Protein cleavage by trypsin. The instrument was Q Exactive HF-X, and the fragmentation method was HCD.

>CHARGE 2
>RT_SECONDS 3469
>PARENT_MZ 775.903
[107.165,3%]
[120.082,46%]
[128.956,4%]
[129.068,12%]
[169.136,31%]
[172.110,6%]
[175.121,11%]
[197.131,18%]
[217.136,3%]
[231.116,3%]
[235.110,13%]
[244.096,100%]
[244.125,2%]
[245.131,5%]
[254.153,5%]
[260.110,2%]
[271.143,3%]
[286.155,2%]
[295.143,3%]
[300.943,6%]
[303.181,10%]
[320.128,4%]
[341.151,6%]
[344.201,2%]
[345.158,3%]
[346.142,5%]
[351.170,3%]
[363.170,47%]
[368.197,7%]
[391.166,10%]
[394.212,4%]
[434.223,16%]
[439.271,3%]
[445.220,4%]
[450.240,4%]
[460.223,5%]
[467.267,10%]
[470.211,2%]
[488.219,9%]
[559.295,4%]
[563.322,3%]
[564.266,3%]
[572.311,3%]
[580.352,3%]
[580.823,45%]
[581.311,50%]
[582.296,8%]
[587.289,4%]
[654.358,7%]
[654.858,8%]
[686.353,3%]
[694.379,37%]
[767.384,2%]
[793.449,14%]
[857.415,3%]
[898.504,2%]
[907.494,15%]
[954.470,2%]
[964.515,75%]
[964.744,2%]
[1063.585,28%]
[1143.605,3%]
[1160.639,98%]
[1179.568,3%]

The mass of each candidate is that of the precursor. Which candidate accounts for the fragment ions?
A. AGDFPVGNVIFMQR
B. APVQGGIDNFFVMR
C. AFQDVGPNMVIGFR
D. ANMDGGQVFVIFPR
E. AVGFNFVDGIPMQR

Choose A, AGDFPVGNVIFMQR. Counting the matched b and y ions gives 16 for A, 1 for B, 1 for C, 2 for D and 3 for E.

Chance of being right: 99%
Fragment matches: 175.121 -> y1; 303.181 -> y2; 434.223 -> y3; 694.379 -> y5; 793.449 -> y6; 907.494 -> y7; 964.515 -> y8; 1063.585 -> y9; 1160.639 -> y10; 580.823 -> y10^2; 654.358 -> y11^2; 129.068 -> b2; 244.096 -> b3; 391.166 -> b4; 488.219 -> b5; 587.289 -> b6; 286.155 -> y2-NH3; 564.266 -> y4-NH3; 1143.605 -> y10-NH3; 572.311 -> y10-NH3^2; 470.211 -> b5-H2O; 363.170 -> a4; 460.223 -> a5; 559.295 -> a6; 767.384 -> p-NH3^2; 169.136 -> int PV-CO; 197.131 -> int PV; 217.136 -> int FP-CO; 245.131 -> int FP; 254.153 -> int PVG; 260.110 -> int MQ; 271.143 -> int VGN; 320.128 -> int GDF; 344.201 -> int FPV; 368.197 -> int PVGN; 467.267 -> int PVGNV; 580.352 -> int PVGNVI; 120.082 -> imm F; 654.858 -> y11^2+i